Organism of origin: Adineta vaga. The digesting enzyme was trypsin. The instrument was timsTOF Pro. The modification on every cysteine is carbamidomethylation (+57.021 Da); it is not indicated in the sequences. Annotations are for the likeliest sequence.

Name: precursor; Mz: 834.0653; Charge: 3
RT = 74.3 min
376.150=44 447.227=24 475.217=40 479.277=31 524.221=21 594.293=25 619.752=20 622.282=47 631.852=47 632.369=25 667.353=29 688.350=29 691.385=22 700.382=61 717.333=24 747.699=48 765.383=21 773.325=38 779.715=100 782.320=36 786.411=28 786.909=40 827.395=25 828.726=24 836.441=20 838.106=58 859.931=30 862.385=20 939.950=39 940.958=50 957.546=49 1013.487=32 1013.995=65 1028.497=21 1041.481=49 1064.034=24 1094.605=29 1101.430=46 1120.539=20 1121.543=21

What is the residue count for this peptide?
It has 21 residues.

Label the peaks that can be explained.
779.715 -> y20+++, 1013.995 -> y17++ M+1, 700.382 -> y12++, 957.546 -> y8, 622.282 -> b5, 631.852 -> y11++, 1101.430 -> b9, 376.150 -> b3, 786.909 -> y14++ M+1, 475.217 -> b4, 939.950 -> y16++, 782.320 -> b6, 1013.487 -> y17++, 479.277 -> y8++, 859.931 -> y15++, 1094.605 -> y9, 786.411 -> y14++, 594.293 -> a5, 447.227 -> a4, 691.385 -> y12-H2O++, 1120.539 -> y19++, 619.752 -> b10++

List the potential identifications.
YPDVFCFGDHPAHPVLIDCLK
Confidence: very high